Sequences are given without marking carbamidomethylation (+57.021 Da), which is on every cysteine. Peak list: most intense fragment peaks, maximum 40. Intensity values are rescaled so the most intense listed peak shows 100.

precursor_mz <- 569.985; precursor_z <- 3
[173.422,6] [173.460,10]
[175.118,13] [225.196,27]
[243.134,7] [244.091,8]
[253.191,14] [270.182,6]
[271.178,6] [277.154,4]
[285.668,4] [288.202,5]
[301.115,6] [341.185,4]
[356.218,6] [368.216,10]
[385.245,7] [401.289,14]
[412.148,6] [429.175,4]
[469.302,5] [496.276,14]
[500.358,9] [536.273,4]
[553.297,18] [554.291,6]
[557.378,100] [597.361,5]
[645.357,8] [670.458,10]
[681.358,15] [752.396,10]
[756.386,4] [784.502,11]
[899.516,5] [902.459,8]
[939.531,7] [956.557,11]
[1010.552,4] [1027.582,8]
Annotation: 175.118 -> y1+, 288.202 -> y2+, 401.289 -> y3+, 500.358 -> y4+, 557.378 -> y5+, 670.458 -> y6+, 784.502 -> y7+, 899.516 -> y8+, 956.557 -> y9+, 1027.582 -> y10+, 253.191 -> b2+, 368.216 -> b3+, 496.276 -> b4+, 553.297 -> b5+, 681.358 -> b6+, 752.396 -> b7+, 271.178 -> y2-NH3+, 939.531 -> y9-NH3+, 1010.552 -> y10-NH3+, 536.273 -> b5-NH3+, 225.196 -> a2+, 244.091 -> int. DQ, 270.182 -> int. IGV, 301.115 -> int. DQG, 429.175 -> int. DQGQ
Peptide call: [+26.0157]-LLDQGQAGDNIGVLLR, good, 85%
PTMs: an acetaldehyde adduct on the N-terminus
Calculated mass: 1706.9315 Da
Intensity explained: 79%
Protein match: Elongation factor Tu (tuf, Q8R603)
Position in protein: 265-280
Protein's organism: Fusobacterium nucleatum
Residues the ladder does not order: L1-L2

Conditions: Species: Fusobacterium nucleatum subsp. nucleatum ATCC 23726. The sample: strain: ATCC 23726. Proteolysis: trypsin. MS instrument: Orbitrap Fusion | fragmentation: HCD.